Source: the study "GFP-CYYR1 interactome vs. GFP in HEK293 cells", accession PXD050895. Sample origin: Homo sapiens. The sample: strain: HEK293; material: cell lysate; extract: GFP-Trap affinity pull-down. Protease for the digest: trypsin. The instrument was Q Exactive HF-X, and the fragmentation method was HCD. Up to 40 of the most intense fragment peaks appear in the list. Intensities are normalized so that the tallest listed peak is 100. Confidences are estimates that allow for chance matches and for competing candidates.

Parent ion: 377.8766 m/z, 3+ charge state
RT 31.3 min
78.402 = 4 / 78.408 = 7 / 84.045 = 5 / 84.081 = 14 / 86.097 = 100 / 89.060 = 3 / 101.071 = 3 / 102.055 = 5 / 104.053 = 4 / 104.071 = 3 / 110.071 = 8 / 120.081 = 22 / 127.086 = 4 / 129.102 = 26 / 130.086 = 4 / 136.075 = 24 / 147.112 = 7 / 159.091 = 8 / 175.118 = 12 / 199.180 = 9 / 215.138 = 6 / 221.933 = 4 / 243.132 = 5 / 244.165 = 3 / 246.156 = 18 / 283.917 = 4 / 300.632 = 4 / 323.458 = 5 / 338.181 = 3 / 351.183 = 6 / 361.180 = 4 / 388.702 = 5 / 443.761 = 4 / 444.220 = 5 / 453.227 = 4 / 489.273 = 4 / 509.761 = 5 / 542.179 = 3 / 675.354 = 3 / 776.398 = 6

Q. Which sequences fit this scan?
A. IIETWKDAR
How sure: almost certain, 99%

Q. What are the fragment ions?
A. 84.045 (imm E-H2O), 84.081 (imm K-NH3), 86.097 (imm L/I), 102.055 (imm E), 159.091 (imm W), 175.118 (y1), 199.180 (a2), 215.138 (internal IE-CO), 243.132 (internal IE), 246.156 (y2), 338.181 (y5 2+), 361.180 (y3), 388.702 (y6 2+), 444.220 (y7-H2O 2+), 453.227 (y7 2+), 489.273 (y4), 509.761 (y8 2+), 675.354 (y5), 776.398 (y6)

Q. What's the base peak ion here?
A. The signal at m/z 86.097 is annotated imm L/I: the immonium ion of leucine or isoleucine.